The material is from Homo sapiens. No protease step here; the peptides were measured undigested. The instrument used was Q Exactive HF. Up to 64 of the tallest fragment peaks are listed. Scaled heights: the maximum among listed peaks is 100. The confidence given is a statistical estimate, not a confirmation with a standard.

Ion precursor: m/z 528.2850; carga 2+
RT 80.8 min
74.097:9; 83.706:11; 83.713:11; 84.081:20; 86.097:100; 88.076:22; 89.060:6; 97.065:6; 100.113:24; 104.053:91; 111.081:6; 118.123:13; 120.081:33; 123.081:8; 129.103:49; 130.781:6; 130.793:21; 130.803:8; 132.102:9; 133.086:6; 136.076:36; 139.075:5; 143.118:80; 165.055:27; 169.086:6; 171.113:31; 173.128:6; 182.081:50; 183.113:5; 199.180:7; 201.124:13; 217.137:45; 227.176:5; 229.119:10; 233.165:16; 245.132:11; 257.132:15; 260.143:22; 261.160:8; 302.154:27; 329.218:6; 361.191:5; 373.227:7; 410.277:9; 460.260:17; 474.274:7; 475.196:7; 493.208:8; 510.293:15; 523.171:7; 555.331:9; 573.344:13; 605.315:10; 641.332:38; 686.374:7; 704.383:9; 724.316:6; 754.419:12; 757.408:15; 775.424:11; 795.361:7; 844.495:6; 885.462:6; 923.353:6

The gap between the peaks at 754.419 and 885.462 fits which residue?
Here the gap is 131.043, a match for methionine (M) with its residue mass of 131.040.

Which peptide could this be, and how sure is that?
GLMIMKTVY (prob. 0.99)

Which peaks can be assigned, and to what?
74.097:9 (?); 83.706:11 (?); 83.713:11 (?); 84.081:20 (imm. K-NH3); 86.097:100 (imm. L/I); 88.076:22 (?); 89.060:6 (?); 97.065:6 (?); 100.113:24 (?); 104.053:91 (imm. M); 111.081:6 (?); 118.123:13 (?); 120.081:33 (?); 123.081:8 (?); 129.103:49 (?); 130.781:6 (?); 130.793:21 (?); 130.803:8 (?); 132.102:9 (?); 133.086:6 (?); 136.076:36 (imm. Y); 139.075:5 (?); 143.118:80 (a2); 165.055:27 (?); 169.086:6 (?); 171.113:31 (b2); 173.128:6 (int. TV-CO); 182.081:50 (y1); 183.113:5 (int. TV-H2O); 199.180:7 (?); 201.124:13 (int. TV); 217.137:45 (int. LM-CO); 227.176:5 (?); 229.119:10 (?); 233.165:16 (?); 245.132:11 (int. LM); 257.132:15 (?); 260.143:22 (int. MK); 261.160:8 (?); 302.154:27 (b3); 329.218:6 (int. KTV); 361.191:5 (int. MKT); 373.227:7 (int. IMK); 410.277:9 (?); 460.260:17 (int. MKTV); 474.274:7 (int. IMKT); 475.196:7 (?); 493.208:8 (?); 510.293:15 (y4); 523.171:7 (?); 555.331:9 (?); 573.344:13 (?); 605.315:10 (?); 641.332:38 (y5); 686.374:7 (?); 704.383:9 (?); 724.316:6 (?); 754.419:12 (y6); 757.408:15 (b7-H2O); 775.424:11 (b7); 795.361:7 (?); 844.495:6 (?); 885.462:6 (y7); 923.353:6 (?)

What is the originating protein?
Receptor-interacting serine/threonine-protein kinase 1 (RIPK1, Q13546), residues 40 to 48.

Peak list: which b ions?
b2, b3 and b7.

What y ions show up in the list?
y1, y4, y5, y6 and y7.